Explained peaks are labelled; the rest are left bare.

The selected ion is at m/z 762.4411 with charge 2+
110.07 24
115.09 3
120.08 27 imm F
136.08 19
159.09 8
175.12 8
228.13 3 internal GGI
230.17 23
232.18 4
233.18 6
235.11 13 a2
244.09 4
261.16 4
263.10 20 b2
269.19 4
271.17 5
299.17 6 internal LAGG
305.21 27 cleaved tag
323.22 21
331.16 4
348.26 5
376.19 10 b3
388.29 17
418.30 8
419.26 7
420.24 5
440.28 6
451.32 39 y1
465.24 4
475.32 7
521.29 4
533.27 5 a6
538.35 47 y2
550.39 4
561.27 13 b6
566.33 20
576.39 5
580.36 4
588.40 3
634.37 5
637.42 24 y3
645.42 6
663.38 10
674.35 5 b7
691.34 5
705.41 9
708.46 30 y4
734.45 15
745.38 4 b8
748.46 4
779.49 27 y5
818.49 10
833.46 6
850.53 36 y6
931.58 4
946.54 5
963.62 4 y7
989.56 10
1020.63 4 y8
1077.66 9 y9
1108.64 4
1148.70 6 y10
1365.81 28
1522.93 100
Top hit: DFLAGGIAAAVSK(tmtpro) (secure)
Theoretical neutral mass: 1522.8680 Da
Precursor mass error: -0.2 ppm
Matched intensity: 44%
Backbone bonds with an ion: 11 of 12
Source protein: ADP/ATP translocase 1 (Slc25a4, Q05962)
Organism: Rattus norvegicus
Order not fixed by the main ion series: D1-F2

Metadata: Source organism: Rattus norvegicus. Experimental condition: material: hippocampus; time: young adult (8 weeks old at start); tmt mix: ethanol gavage and water gavage rats; fraction: 8. The enzyme used for digestion was trypsin. The mass spectrometer used for acquisition was Q Exactive HF.